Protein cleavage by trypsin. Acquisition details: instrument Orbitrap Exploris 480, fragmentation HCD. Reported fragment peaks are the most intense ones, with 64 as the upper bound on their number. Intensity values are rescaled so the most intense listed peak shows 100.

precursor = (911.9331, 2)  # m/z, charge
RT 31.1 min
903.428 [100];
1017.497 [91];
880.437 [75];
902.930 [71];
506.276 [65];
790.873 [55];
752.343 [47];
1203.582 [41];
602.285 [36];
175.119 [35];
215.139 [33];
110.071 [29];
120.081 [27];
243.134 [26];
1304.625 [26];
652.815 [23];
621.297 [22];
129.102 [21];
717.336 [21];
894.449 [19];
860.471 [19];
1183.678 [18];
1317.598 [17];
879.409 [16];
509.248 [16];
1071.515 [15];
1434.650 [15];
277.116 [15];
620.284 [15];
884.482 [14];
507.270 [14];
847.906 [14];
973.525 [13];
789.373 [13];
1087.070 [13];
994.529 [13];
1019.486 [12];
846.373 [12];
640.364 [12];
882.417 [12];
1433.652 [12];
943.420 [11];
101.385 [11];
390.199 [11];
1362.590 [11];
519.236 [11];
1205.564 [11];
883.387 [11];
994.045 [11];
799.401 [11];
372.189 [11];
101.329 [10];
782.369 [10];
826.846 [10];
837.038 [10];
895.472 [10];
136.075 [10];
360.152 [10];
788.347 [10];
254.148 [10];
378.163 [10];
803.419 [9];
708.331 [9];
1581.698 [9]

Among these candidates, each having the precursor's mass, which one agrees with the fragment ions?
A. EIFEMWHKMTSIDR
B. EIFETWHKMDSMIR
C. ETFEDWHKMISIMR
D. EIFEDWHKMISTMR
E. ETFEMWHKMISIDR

Answer: B, EIFETWHKMDSMIR. Compare the matched b and y ions: 9 for A, 21 for B, 4 for C, 9 for D and 2 for E.

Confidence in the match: 99%
Fragment ions:
110.071 imm H
120.081 imm F
175.119 y1
215.139 a2
243.134 b2
277.116 internal FE
360.152 internal FET-H2O
372.189 b3-H2O
378.163 internal FET
390.199 b3
506.276 y4
509.248 y8++
519.236 b4
602.285 y9++
620.284 b5
621.297 y5
652.815 y10++
708.331 y11-H2O++
717.336 y11++
752.343 y6
782.369 y12-NH3++
788.347 b6-H2O
790.873 y12++
880.437 y7
902.930 precursor-H2O++
903.428 precursor-NH3++
943.420 b7
1017.497 y8
1071.515 b8
1203.582 y9
1304.625 y10
1317.598 b10
1433.652 y11
1434.650 y11 iso1